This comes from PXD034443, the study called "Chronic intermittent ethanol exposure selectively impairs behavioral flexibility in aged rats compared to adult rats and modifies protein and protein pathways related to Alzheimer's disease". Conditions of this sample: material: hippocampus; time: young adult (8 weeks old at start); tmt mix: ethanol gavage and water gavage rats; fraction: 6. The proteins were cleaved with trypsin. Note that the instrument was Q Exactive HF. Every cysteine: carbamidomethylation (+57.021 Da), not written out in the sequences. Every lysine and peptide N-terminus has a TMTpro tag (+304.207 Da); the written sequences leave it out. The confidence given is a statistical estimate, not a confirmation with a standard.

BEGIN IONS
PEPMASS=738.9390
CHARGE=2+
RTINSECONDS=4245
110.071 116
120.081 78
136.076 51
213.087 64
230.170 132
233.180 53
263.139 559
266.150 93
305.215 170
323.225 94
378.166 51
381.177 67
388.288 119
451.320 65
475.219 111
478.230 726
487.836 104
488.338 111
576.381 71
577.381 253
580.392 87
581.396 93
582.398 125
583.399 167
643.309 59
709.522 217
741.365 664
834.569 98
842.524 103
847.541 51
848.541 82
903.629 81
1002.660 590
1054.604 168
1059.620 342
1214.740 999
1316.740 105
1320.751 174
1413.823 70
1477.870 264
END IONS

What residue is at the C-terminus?
F (phenylalanine).

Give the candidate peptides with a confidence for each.
KPPAPDPF
Estimated probability: 90%

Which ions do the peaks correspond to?
120.081 is F immonium, 263.139 is y2, 266.150 is int. PPA, 305.215 is tag ion, 378.166 is y3, 381.177 is int. PAPD, 475.219 is y4, 478.230 is int. PPAPD, 643.309 is y6, 709.522 is a1, 834.569 is b2, 903.629 is a3, 1002.660 is b4, 1214.740 is b6

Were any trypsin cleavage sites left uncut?
No site was missed.

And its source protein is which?
Rho-associated protein kinase 2 (Rock2, Q62868), residues 1351 to 1358.

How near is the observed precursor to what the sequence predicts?
Computed m/z 738.9389, giving +0.1 ppm error.